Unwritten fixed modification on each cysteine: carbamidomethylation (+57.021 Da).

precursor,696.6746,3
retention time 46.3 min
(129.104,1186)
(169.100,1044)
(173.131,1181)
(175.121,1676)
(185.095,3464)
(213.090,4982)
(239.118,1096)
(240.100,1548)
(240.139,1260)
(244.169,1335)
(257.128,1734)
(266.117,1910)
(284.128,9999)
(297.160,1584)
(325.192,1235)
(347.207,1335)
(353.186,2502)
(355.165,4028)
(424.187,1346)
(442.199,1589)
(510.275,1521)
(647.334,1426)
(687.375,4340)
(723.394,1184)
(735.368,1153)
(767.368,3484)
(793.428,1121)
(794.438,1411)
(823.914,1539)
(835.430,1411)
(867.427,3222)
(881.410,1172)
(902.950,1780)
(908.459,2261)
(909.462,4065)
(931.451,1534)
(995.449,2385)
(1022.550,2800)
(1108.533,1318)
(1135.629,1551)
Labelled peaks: y1 +R (175.121); y3 +TA (347.207); y4 +Y (510.275); y5 +H (647.334); y7 +SM[+15.9949] (881.410); y8 +N (995.449); y9 +I (1108.533); y14^2 (767.368); y15^2 +L (823.914); y16^2 +S (867.427); y17^2 +A (902.950); b2 +DP (213.090); b3 +A (284.128); b4 +A (355.165); b5 +S (442.199); y8-64 (931.451); y14-64^2 (735.368); y16-64^2 (835.430); b3-18 (266.117); b5-18 (424.187); a2 (185.095); internal PA (169.100); internal PAA (240.139)
Ranking: {"DPAASLGN[-17.0265]GLTINSM[+15.9949]HYTAR": "70%"}
Measured neutral mass: 2087.002 Da

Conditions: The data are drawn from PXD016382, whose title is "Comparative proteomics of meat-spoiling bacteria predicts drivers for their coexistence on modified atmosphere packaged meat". Sample conditions: material: bacterial cells; medium: meat simulation medium; time: exponential growth phase. The proteins underwent trypsin digestion. Acquisition: HCD on Q Exactive HF-X.